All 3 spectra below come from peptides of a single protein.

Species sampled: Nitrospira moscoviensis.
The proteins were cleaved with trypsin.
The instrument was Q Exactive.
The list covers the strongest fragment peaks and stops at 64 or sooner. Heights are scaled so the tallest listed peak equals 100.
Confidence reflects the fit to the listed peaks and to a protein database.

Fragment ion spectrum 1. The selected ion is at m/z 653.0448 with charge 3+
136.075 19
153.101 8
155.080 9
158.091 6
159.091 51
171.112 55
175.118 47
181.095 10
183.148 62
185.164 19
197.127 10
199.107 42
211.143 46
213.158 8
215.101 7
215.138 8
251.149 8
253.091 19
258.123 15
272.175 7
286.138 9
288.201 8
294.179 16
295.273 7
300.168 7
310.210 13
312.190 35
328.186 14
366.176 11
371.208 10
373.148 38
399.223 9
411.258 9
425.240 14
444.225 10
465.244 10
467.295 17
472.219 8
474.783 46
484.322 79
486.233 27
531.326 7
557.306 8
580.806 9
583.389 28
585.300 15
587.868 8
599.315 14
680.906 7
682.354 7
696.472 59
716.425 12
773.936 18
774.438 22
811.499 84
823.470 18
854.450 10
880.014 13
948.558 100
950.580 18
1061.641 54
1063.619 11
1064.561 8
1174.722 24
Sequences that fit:
1) TPLVDAWLLHDLVPVLR - 0.99
Assigned peaks: 158.091 y1-NH3 | 159.091 imm W | 171.112 a2 | 175.118 y1 | 181.095 b2-H2O | 183.148 int. PL-CO | 185.164 int. LV-CO | 197.127 int. VP | 199.107 b2 | 211.143 int. PL | 213.158 int. LV | 215.101 int. VD | 251.149 int. LH | 253.091 int. HD | 258.123 int. AW | 272.175 int. WL-CO | 286.138 int. VDA | 288.201 y2 | 294.179 b3-H2O | 300.168 int. WL | 310.210 int. PLV | 312.190 b3 | 328.186 int. LVD | 366.176 int. LHD | 371.208 int. AWL | 373.148 int. DAW | 399.223 int. LVDA | 411.258 b4 | 425.240 int. PLVD | 465.244 int. HDLV | 467.295 y4-NH3 | 472.219 int. VDAW | 474.783 y8 2+ | 484.322 y4 | 486.233 int. DAWL | 531.326 y9 2+ | 583.389 y5 | 587.868 y10 2+ | 680.906 y11 2+ | 682.354 int. PLVDAW | 696.472 y6 | 716.425 y12 2+ | 773.936 y13 2+ | 774.438 y13 2+ 13C | 811.499 y7 | 823.470 y14 2+ | 880.014 y15 2+ | 948.558 y8 | 1061.641 y9 | 1174.722 y10

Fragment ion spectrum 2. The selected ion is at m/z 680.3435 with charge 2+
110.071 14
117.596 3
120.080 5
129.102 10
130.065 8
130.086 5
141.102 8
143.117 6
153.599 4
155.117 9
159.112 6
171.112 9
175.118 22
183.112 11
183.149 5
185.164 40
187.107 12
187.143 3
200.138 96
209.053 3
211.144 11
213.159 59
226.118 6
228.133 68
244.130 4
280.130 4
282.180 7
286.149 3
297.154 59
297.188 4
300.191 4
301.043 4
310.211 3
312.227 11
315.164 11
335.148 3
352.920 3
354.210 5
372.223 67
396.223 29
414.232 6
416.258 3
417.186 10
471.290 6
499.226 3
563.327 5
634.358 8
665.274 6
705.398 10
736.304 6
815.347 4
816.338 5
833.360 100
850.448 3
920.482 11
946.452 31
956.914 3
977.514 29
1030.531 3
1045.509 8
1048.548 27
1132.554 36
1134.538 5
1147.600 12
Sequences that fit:
1) NISVLPAGSWC(+57.02)R - 0.99
Assigned peaks: 159.112 int. SV-CO | 175.118 y1 | 183.149 int. LP-CO | 187.107 int. SV | 200.138 a2 | 211.144 int. LP | 226.118 int. PAG | 228.133 b2 | 282.180 int. LPA | 297.154 b3-H2O | 300.191 int. ISV | 310.211 int. VLP | 315.164 b3 | 335.148 y2 | 396.223 b4-H2O | 414.232 b4 | 417.186 y7 2+ | 499.226 int. PAGSW | 665.274 y5 | 815.347 y7-H2O | 816.338 y7-NH3 | 833.360 y7 | 946.452 y8 | 1045.509 y9 | 1132.554 y10
Apparently also in the isolation window: VLVAGSGAAAFLQR (2+, m/z 680.39): 213.159 b2 | 312.227 b3 | 416.258 y3 | 563.327 y4 | 705.398 y6 | 977.514 y10 | 1048.548 y11

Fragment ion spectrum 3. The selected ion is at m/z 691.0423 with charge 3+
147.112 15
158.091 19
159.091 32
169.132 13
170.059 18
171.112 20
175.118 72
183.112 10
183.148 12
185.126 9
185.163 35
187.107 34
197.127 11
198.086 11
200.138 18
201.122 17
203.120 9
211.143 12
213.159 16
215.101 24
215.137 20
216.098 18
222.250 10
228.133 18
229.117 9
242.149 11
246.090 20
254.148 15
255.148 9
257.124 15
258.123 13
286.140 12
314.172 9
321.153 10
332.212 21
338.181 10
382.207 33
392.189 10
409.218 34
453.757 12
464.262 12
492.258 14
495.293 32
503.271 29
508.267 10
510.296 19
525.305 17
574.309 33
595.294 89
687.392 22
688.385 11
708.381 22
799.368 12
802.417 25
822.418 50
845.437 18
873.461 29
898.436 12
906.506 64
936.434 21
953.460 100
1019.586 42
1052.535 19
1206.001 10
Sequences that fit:
1) IPGVQPVTNLVMNIWAYR - 0.99
Assigned peaks: 158.091 y1-NH3 | 159.091 imm W | 169.132 int. PV-CO | 175.118 y1 | 183.112 int. VT-H2O | 183.148 a2 | 185.163 int. LV-CO | 197.127 int. PV | 198.086 int. TN-H2O | 200.138 int. VQ-CO | 201.122 int. VT | 211.143 b2 | 213.159 int. LV | 216.098 int. TN | 228.133 int. VQ | 246.090 int. MN | 254.148 int. PGV | 258.123 int. WA | 321.153 y2-NH3 | 338.181 y2 | 382.207 int. PGVQ | 392.189 y3-NH3 | 409.218 y3 | 495.293 b5 | 525.305 int. PVTNL | 595.294 y4 | 708.381 y5 | 822.418 y6 | 906.506 b9 | 936.434 y7-NH3 | 953.460 y7 | 1019.586 b10 | 1052.535 y8

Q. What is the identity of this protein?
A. asparagine synthase (glutamine-hydrolyzing) (NITMOv2_3492, A0A0K2GGA1).

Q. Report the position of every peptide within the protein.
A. NISVLPAGSWCR (201-212), IPGVQPVTNLVMNIWAYR (402-419), TPLVDAWLLHDLVPVLR (517-533).

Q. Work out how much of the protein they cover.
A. Coverage by residue: 47 of 606 (8%).